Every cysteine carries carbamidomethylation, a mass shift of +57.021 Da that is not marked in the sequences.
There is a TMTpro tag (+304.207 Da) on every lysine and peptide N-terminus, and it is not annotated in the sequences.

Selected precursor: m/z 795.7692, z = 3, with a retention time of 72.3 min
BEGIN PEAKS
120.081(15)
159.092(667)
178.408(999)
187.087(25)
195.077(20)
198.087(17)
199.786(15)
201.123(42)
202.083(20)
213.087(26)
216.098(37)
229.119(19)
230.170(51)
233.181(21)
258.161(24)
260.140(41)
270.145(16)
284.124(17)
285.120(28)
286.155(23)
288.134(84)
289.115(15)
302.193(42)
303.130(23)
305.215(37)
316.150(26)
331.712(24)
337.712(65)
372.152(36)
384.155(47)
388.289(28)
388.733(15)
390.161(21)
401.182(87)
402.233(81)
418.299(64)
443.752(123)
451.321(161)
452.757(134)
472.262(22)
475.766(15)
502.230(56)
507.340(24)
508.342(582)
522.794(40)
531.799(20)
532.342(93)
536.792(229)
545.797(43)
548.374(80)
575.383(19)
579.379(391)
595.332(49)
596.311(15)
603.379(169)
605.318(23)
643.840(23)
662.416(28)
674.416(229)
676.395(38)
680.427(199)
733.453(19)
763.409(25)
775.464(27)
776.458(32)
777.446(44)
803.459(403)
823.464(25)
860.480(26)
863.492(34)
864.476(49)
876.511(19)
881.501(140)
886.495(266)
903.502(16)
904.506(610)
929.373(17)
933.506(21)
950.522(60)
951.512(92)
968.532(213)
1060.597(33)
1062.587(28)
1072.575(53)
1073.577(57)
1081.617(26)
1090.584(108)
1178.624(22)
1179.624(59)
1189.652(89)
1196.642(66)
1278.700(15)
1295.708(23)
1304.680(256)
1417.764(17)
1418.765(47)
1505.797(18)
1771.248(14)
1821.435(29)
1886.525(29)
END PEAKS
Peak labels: 451.321 y1+, 508.342 y2+, 579.379 y3+, 680.427 y4+, 881.501 y6+, 968.532 y7+, 1081.617 y8+, 1196.642 y9+, 1295.708 y10+, 418.299 b1+, 532.342 b2+, 603.379 b3+, 674.416 b4+, 803.459 b5+, 904.506 b6+, 1090.584 b7+, 1189.652 b8+, 1304.680 b9+, 1417.764 b10+, 662.416 y4-H2O+, 331.712 y4-H2O++, 776.458 y5-H2O+, 777.446 y5-NH3+, 388.733 y5-H2O++, 863.492 y6-H2O+, 864.476 y6-NH3+, 950.522 y7-H2O+, 951.512 y7-NH3+, 475.766 y7-H2O++, 1178.624 y9-H2O+, 1179.624 y9-NH3+, 886.495 b6-H2O+, 1072.575 b7-H2O+, 575.383 a3+, 775.464 a5+, 876.511 a6+, 1062.587 a7+, 198.087 int(NT-H2O), 201.123 int(IS), 202.083 int(SN), 216.098 int(NT), 229.119 int(DI), 258.161 int(WV-CO), 260.140 int(TW-CO), 285.120 int(SNT-H2O), 286.155 int(WV), 288.134 int(TW), 289.115 int(SSN), 303.130 int(SNT), 316.150 int(DIS), 390.161 int(SSNT), 401.182 int(WVD), 502.230 int(TWVD), 159.092 imm W, 305.215 whole tag, 1073.577 b7-H2O+ isotope
Ranking: {"LNAAETWVDISSNTAGK": "99%"}
Modified residues: only the fixed ones
Theoretical neutral mass: 2384.2833 Da
Precursor error: +1.0 ppm
Bond coverage: 15 of 16
Neutral mass: 2384.286 Da

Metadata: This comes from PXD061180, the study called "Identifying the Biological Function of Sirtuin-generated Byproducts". Species: Homo sapiens. Recorded for this sample: strain: HCT116; material: cell lysate; extract: soluble fraction after 48-58 °C heat gradient; multiplexed treatments: water control, O-acetyl-ADP-ribose, ADP-ribose, nicotinamide, NAD, AMP (1 mM each). Digestion: trypsin. Data were collected with HCD fragmentation on Orbitrap Fusion Lumos.